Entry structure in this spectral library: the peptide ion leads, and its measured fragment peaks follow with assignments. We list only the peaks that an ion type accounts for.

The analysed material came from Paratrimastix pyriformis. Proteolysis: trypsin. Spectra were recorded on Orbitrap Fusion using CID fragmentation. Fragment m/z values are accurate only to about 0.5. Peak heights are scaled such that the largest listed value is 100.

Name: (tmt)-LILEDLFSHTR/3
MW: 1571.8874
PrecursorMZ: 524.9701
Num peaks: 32
175.2 4 y1
250.7 8 y4(2+)
276.1 12 y2
324.3 36 y5(2+)
343.4 5 b1
371.9 12 y6-18(2+)
380.8 41 y6(2+)
413.3 25 y3
414.3 4 y3 isotope
438.2 22 y7(2+) or b2-18
456.3 26 b2
457.5 4 b2 isotope
463.8 5 b6(2+)
482.3 4 y4-18
500.3 91 y4
501.2 13 y4 isotope
502.8 8 y8(2+)
519.0 79 prec-18(3+)
569.4 29 b3
570.5 6 b3 isotope
580.9 3 b8(2+)
647.3 87 y5
648.3 20 y5 isotope
698.5 24 b4
699.8 10 b10(2+)
760.4 8 y6
813.5 100 b5
814.5 24 b5 isotope
875.4 9 y7
876.4 3 y7 isotope
926.5 40 b6
927.7 13 b6 isotope
Conf.: 99%